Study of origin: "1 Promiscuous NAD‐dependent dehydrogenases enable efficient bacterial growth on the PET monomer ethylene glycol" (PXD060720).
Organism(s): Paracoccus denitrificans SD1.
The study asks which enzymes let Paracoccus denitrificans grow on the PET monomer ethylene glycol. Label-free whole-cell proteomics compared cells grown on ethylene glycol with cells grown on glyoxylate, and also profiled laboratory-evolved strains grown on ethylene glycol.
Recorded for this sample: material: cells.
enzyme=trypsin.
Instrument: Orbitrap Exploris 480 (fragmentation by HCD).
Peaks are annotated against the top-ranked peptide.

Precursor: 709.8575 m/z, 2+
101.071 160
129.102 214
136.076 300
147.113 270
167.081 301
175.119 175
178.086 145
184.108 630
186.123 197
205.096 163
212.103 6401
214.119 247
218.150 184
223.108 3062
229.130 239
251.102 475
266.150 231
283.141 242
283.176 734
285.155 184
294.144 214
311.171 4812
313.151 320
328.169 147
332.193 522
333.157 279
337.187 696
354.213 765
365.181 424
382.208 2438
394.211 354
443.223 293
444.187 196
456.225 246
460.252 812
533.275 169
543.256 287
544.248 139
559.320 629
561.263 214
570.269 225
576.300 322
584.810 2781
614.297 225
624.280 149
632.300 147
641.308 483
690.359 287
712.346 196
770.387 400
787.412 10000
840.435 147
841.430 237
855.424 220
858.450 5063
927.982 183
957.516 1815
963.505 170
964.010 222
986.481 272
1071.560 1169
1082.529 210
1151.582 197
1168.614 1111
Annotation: 101.071 (immonium Q), 129.102 (y1-H2O), 136.076 (immonium Y), 147.113 (y1), 184.108 (internal-PN-CO), 186.123 (internal-NV-CO), 212.103 (internal-PN), 214.119 (internal-NV), 218.150 (y2), 223.108 (a2), 251.102 (b2), 285.155 (internal-NVA), 311.171 (internal-PNV), 328.169 (internal-PMV), 332.193 (y3), 382.208 (internal-PNVA), 394.211 (y7 2+), 443.223 (y4-NH3), 444.187 (b4-H2O), 456.225 (internal-PMVQ), 460.252 (y4), 533.275 (a5), 543.256 (b5-H2O), 559.320 (y5), 561.263 (b5), 570.269 (internal-PMVQN), 576.300 (y11-NH3 2+), 584.810 (y11 2+), 614.297 (b6-H2O), 632.300 (b6), 641.308 (internal-PMVQNA), 690.359 (y6), 770.387 (y7-NH3), 787.412 (y7), 841.430 (y8-NH3), 858.450 (y8), 957.516 (y9), 1071.560 (y10), 1151.582 (y11-NH3), 1168.614 (y11)
Peptide call: SYPNVAPMVQNAK
Match confidence: 99%
Modifications: none | Cleavages seen: 11 of 12 | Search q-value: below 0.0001 | From protein: Ysc84 actin-binding domain-containing protein (Pden_3808, A1B8N0) | Residues: 50-62 | Organism: Paracoccus denitrificans | Precursor neutral mass: 1417.700 Da | Stretches of unproven order: S1-Y2